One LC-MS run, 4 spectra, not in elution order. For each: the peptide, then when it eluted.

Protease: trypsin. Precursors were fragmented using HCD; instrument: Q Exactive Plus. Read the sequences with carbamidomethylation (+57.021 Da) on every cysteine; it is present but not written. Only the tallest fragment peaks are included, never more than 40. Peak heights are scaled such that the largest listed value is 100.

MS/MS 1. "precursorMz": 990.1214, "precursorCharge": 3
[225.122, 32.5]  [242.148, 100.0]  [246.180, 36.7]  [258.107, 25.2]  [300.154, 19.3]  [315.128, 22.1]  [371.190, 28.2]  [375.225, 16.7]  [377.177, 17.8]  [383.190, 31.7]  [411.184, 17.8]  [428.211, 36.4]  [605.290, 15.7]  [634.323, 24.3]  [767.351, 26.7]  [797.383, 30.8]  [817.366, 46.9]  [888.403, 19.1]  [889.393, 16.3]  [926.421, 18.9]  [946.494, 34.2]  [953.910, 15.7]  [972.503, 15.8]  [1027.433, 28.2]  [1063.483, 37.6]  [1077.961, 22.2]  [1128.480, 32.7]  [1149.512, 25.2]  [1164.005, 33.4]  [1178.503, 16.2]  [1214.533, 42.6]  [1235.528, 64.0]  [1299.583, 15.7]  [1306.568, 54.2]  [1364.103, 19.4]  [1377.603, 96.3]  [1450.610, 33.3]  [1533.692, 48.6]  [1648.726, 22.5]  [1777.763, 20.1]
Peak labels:
* 246.180 = y2
* 375.225 = y3
* 634.323 = y5
* 797.383 = y6
* 926.421 = y7
* 1063.483 = y8
* 1178.503 = y9
* 1235.528 = y10
* 1306.568 = y11
* 1377.603 = y12
* 1533.692 = y14
* 767.351 = y14^2+
* 1648.726 = y15
* 1777.763 = y16
* 889.393 = y16^2+
* 953.910 = y17^2+
* 1027.433 = y18^2+
* 1077.961 = y19^2+
* 1128.480 = y20^2+
* 1164.005 = y21^2+
* 1214.533 = y22^2+
* 1299.583 = y24^2+
* 1364.103 = y25^2+
* 242.148 = b2
* 371.190 = b3
* 428.211 = b4
* 225.122 = b2-17
* 411.184 = b4-17
* 258.107 = int QE
* 300.154 = int EGL
* 315.128 = int QEG
Peptide candidates:
  IQEGLTATTFEEDGVAAGN[Deamidated]HEYCVEVK [near certain, 99%]
tR = 94.3 min

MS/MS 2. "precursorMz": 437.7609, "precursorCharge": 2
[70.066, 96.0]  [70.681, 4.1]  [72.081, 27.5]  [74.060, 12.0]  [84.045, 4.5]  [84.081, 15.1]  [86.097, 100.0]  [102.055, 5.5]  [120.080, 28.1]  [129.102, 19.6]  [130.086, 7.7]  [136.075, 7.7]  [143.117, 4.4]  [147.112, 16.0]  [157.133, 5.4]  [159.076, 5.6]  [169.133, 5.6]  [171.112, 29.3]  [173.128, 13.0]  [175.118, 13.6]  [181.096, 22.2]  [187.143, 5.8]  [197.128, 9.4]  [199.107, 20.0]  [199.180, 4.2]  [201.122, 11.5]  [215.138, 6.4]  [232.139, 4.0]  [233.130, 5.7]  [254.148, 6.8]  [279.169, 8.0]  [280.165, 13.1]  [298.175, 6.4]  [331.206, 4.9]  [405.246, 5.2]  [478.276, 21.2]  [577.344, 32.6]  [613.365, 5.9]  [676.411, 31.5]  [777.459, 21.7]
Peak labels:
* 175.118 = y1
* 232.139 = y2
* 331.206 = y3
* 478.276 = y4
* 577.344 = y5
* 676.411 = y6
* 777.459 = y7
* 199.107 = b2
* 298.175 = b3
* 181.096 = b2-18
* 280.165 = b3-18
* 171.112 = a2
* 173.128 = int TV-28
* 201.122 = int TV
* 70.066 = immonium P
* 72.081 = immonium V
* 74.060 = immonium T
* 120.080 = immonium F
Peptide candidates:
  PTVVFVGR [near certain, 99%]
tR = 58.0 min

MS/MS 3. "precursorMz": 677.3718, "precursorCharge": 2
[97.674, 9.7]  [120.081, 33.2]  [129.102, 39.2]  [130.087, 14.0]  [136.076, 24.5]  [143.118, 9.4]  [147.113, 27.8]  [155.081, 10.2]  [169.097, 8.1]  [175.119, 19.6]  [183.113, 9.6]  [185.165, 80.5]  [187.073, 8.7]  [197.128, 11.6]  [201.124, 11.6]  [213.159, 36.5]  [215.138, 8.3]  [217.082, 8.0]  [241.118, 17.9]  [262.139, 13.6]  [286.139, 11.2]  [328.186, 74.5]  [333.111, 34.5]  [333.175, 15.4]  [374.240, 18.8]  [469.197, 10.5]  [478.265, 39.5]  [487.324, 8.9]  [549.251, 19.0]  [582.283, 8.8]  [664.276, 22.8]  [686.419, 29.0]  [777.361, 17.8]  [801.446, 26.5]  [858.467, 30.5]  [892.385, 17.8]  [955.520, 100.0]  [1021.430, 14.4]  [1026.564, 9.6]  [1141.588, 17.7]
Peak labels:
* 147.113 = y1
* 374.240 = y4
* 487.324 = y5
* 686.419 = y8
* 801.446 = y9
* 858.467 = y10
* 955.520 = y11
* 478.265 = y11^2+
* 1026.564 = y12
* 1141.588 = y13
* 213.159 = b2
* 328.186 = b3
* 129.102 = y1-18
* 130.087 = y1-17
* 185.165 = a2
* 155.081 = int PG
* 169.097 = int AP
* 187.073 = int DA
* 286.139 = int VDA
Peptide candidates:
  LVDAPGN[Deamidated]GAAIGGLK [near certain, 99%]
tR = 73.8 min

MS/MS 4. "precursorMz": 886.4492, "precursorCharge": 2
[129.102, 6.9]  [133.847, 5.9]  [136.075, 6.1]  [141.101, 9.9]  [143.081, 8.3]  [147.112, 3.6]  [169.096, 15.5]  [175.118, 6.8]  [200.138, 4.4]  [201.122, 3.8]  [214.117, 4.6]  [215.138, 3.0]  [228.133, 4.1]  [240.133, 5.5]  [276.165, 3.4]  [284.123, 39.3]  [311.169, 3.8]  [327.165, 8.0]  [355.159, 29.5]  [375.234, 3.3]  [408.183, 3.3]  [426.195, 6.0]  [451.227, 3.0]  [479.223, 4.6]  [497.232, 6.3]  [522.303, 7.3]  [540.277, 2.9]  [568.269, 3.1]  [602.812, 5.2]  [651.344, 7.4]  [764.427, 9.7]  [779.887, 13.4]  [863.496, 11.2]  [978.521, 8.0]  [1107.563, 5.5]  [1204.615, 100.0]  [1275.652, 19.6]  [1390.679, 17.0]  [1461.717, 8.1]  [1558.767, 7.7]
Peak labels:
* 175.118 = y1
* 276.165 = y2
* 375.234 = y3
* 522.303 = y4
* 651.344 = y5
* 764.427 = y6
* 863.496 = y7
* 978.521 = y8
* 1107.563 = y9
* 1204.615 = y10
* 602.812 = y10^2+
* 1275.652 = y11
* 1390.679 = y12
* 1461.717 = y13
* 1558.767 = y14
* 779.887 = y14^2+
* 143.081 = b2
* 214.117 = b3
* 311.169 = b4
* 497.232 = b6
* 568.269 = b7
* 479.223 = b6-18
* 540.277 = a7
* 141.101 = int AP-28
* 169.096 = int AP
* 201.122 = int VT
* 240.133 = int AAP
* 284.123 = int PAN[Deamidated]
* 355.159 = int APAN[Deamidated]
Peptide candidates:
  AAAPAN[Deamidated]APEDVIEFVTR [near certain, 99%]
tR = 112.9 min